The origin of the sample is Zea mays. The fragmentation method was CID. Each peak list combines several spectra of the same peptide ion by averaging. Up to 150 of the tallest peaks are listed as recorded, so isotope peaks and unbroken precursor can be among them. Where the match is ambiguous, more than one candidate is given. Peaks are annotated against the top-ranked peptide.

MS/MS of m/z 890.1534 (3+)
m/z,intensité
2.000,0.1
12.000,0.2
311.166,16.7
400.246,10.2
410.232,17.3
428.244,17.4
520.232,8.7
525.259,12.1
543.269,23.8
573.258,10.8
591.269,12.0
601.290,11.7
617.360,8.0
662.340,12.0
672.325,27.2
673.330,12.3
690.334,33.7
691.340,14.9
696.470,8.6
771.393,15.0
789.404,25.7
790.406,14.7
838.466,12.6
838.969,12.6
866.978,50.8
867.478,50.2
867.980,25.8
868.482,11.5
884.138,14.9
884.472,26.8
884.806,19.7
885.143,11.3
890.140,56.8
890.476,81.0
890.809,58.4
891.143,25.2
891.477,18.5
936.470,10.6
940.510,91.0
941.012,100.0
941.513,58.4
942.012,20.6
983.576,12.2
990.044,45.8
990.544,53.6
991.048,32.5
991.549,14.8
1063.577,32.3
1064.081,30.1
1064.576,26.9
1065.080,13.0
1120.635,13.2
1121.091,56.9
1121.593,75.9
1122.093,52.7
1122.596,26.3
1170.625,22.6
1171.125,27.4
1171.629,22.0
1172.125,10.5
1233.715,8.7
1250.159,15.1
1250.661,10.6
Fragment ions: y18(2+) iso1 941.012, y18(2+) 940.510, precursor(3+) iso1 890.476, y21(2+) iso1 1121.593, precursor(3+) iso2 890.809, y18(2+) iso2 941.513, y21(2+) 1121.091, precursor(3+) 890.140, y19(2+) iso1 990.544, y21(2+) iso2 1122.093, y17(2+) 866.978, y17(2+) iso1 867.478, y19(2+) 990.044, b7 690.334, y19(2+) iso2 991.048, y20(2+) 1063.577, y20(2+) iso1 1064.081, y22(2+) iso1 1171.125, b7-H2O 672.325, y20(2+) iso2 1064.576, precursor-NH3(3+) 884.472, y21(2+) iso3 1122.596, y17(2+) iso2 867.980, b8 789.404, precursor(3+) iso3 891.143, b6 543.269, y22(2+) 1170.625, y22(2+) iso2 1171.629, y18(2+) iso3 942.012, precursor-NH3(3+) iso1 884.806, b5 428.244, b5-H2O 410.232, b4-H2O 311.166, b8-H2O 771.393, b7 iso1 691.340, precursor-H2O(3+) 884.138, y19(2+) iso3 991.549, b8 iso1 790.406, y10 1120.635, y20(2+) iso3 1065.080, y16(2+) 838.466, y16(2+) iso1 838.969, b7-H2O iso1 673.330, y9 983.576, b6-H2O 525.259, a7 662.340, y17(2+) iso3 868.482, precursor-NH3(3+) iso2 885.143, b9 936.470, y22(2+) iso3 1172.125, a5 400.246, y11 1233.715, y6 696.470, y11(2+) 617.360
Putative peptide: VAGTVDFVFGNSAAVLHDTALVVLPR (fairly confident)
Formula: C122H194N32O35
Calculated monoisotopic mass: 2667.4384 Da
Intensity explained: 95%
Order taken from the database: V1-T4, N11-V15, D18-A20, L21-R26